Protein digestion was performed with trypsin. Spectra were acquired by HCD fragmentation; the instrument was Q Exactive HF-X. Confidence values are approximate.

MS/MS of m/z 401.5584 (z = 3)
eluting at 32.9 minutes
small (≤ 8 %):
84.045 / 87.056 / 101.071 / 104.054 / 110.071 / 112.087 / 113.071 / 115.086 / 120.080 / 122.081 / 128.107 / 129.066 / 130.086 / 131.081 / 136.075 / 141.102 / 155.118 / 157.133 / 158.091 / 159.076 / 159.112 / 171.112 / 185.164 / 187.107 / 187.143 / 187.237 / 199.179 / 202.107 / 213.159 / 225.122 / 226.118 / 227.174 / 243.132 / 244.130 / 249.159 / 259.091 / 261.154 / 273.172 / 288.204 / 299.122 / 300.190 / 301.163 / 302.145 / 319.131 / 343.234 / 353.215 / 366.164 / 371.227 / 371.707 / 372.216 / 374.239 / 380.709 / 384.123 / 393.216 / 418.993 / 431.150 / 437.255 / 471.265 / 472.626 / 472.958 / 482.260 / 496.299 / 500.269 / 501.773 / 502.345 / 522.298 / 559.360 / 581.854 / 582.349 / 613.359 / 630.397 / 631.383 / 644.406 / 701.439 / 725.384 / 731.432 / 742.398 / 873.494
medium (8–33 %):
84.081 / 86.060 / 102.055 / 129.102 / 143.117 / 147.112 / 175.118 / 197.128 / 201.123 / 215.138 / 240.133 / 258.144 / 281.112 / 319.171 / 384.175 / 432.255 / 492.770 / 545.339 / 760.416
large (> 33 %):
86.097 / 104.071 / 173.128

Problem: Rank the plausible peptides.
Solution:
- SLEIEEKINK: firm, 99%

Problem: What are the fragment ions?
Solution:
147.112: y(1)
261.154: y(2)
131.081: y(2)++
374.239: y(3)
631.383: y(5)
760.416: y(6)
380.709: y(6)++
873.494: y(7)
437.255: y(7)++
501.773: y(8)++
201.123: b(2)
129.102: y(1)-H2O
130.086: y(1)-NH3
244.130: y(2)-NH3
613.359: y(5)-H2O
742.398: y(6)-H2O
371.707: y(6)-H2O++
492.770: y(8)-H2O++
173.128: a(2)
500.269: IEEK internal
84.045: immonium E-H2O
84.081: immonium K-NH3
86.097: immonium L/I
87.056: immonium N
102.055: immonium E
Probable co-eluting peptide: ASVLLGSR/2 at m/z 401.74, with b(2) 159.076, y(1) 175.118, b(3) 258.144, y(3) 319.171, b(4) 371.227, y(4) 432.255, y(5) 545.339, y(6) 644.406